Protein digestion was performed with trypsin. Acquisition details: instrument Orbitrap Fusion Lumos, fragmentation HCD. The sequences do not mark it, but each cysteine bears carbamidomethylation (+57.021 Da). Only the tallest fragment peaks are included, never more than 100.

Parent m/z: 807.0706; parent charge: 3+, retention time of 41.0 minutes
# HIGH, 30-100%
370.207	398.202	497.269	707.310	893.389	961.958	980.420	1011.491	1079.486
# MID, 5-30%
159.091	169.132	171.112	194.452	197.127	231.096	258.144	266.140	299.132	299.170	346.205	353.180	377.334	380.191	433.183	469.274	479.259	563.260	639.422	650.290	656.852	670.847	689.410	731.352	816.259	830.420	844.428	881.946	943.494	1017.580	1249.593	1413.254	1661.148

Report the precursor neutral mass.
2418.190 Da = 3 × (m/z − 1.00728).

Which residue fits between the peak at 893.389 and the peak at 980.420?
Taking the difference yields 87.031, in agreement with serine (S), residue mass 87.032.

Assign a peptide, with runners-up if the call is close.
SGGPVVCSGKLQGIVSWGSGCAQK
Certainty: high, 99%

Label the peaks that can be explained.
y3 346.205, y5 563.260, y6 650.290, y7 707.310, y8 893.389, y9 980.420, y10 1079.486, y12 1249.593, y17^2+ 881.946, y18^2+ 961.958, y19^2+ 1011.491, b4 299.132, b5 398.202, b6 497.269, b14^2+ 670.847, y2-NH3 258.144, b5-H2O 380.191, b6-H2O 479.259, a5 370.207, a6 469.274, int. PV-CO 169.132, int. GI 171.112, int. PV 197.127, int. LQG 299.170, int. CSGK 433.183, imm. W 159.091

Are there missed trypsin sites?
1, namely after K10.

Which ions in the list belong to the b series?
b4, b5, b6 and b14.

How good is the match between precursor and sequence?
The theoretical m/z is 807.0667, which gives an error of +4.8 ppm.

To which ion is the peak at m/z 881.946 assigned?
m/z 881.946: y17^2+, the last 17 residues (SGKLQGIVSWGSGCAQK), charge 2+.